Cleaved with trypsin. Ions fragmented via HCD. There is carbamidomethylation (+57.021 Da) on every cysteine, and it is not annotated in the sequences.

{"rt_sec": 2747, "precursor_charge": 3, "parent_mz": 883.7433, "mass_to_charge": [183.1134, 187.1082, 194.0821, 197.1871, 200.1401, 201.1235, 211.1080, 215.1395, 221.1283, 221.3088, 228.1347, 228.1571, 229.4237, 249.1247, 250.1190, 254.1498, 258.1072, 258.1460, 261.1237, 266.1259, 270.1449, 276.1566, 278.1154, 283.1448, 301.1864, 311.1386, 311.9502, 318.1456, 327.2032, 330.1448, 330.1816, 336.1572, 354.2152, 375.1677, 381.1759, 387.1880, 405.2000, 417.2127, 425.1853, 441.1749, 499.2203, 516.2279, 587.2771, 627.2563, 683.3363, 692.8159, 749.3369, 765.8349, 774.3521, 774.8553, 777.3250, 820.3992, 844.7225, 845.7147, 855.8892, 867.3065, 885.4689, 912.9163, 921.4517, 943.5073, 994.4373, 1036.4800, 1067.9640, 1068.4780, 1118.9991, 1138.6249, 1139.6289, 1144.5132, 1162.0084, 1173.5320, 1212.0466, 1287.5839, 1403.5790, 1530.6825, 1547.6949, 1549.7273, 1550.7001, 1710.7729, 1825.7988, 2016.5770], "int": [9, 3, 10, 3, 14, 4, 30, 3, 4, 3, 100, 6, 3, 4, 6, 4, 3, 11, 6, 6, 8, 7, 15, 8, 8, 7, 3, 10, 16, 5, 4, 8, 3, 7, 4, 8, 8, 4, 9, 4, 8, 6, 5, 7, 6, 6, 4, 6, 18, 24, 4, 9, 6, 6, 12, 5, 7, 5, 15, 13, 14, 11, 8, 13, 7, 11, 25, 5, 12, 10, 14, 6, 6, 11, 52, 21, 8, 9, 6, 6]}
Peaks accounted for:
183.1134 int SL-H2O
187.1082 int VS
200.1401 a2
201.1235 int SL
211.1080 b2-NH3
221.1283 int TF-CO
228.1347 b2
249.1247 int TF
250.1190 int YN-CO
258.1072 int QE
258.1460 y2-H2O
261.1237 int YP
276.1566 y2
278.1154 int YN
283.1448 int FY-CO
311.1386 int FY
318.1456 int STF-H2O
327.2032 b3
336.1572 int STF
375.1677 int NYP
387.1880 y3-H2O
405.2000 y3
425.1853 int FYN
441.1749 int YNY
499.2203 int STFY
516.2279 y4-NH3
587.2771 y10++
627.2563 int PYNHD
765.8349 y13-NH3++
774.3521 y13++
774.8553 y13++ isotope
820.3992 y7
855.8892 y14++
912.9163 y15++
921.4517 y8
994.4373 y16++
1036.4800 y9
1067.9640 y17++
1162.0084 y19++
1173.5320 y10
1287.5839 y11
1530.6825 y13-NH3
1547.6949 y13
1710.7729 y14
Best hit: VQVSTFYNYPYNHDTSSLQEEK (99%)
Molecular formula: C118H169N29O41
Calculated monoisotopic mass: 2648.2031 Da
Precursor error: +1.9 ppm
Explained intensity: 68%
Bond coverage: 14 of 21
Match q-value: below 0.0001
Observed mass: 2648.208 Da